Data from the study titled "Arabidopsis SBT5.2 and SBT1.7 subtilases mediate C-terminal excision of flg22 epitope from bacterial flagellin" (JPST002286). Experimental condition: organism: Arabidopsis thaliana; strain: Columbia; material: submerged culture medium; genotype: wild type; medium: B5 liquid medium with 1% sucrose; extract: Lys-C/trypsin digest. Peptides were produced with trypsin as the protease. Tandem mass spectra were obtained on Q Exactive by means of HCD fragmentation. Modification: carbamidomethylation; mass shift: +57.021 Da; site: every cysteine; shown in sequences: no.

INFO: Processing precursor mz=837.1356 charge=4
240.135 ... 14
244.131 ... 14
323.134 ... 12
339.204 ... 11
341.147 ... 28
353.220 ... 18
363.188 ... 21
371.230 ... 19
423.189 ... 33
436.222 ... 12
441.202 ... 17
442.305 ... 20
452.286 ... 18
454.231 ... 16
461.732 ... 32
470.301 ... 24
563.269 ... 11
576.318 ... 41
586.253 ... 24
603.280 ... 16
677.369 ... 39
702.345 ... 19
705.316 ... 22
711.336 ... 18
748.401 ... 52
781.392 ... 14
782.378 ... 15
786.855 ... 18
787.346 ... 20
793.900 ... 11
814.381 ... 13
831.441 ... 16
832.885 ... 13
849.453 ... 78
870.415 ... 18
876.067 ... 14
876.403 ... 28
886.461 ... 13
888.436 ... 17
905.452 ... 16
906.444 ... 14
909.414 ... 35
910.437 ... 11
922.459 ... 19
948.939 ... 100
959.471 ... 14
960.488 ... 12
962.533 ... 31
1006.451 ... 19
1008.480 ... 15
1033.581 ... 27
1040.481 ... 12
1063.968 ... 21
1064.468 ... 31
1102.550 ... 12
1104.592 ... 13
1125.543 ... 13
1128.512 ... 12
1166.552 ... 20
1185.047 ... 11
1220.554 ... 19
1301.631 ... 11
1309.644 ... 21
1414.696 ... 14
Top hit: QVETYVWANKDDPNLYGEWDFEEWRR (0.90)
Chemical formula: C153H209N39O47
Calculated monoisotopic mass: 3344.5163 Da
Precursor mass error: -0.9 ppm
Explained intensity: 33%
Neutral mass: 3344.513 Da
Residues the ladder does not order: Q1-V6, N9-K10, P13-L15, G17-D20, F21-R26
Interpreted peaks:
- 922.459: y6
- 461.732: y6^2+
- 705.316: y10^2+
- 786.855: y11^2+
- 948.939: y14^2+
- 1006.451: y15^2+
- 1063.968: y16^2+
- 1185.047: y18^2+
- 1220.554: y19^2+
- 876.067: y20^3+
- 906.444: b7
- 441.202: b4-NH3
- 603.280: b5-H2O
- 702.345: b6-H2O
- 888.436: b7-H2O
- 959.471: b8-H2O
- 832.885: precursor-NH3^4+
- 876.403: y20^3+ isotope
- 1064.468: y16^2+ isotope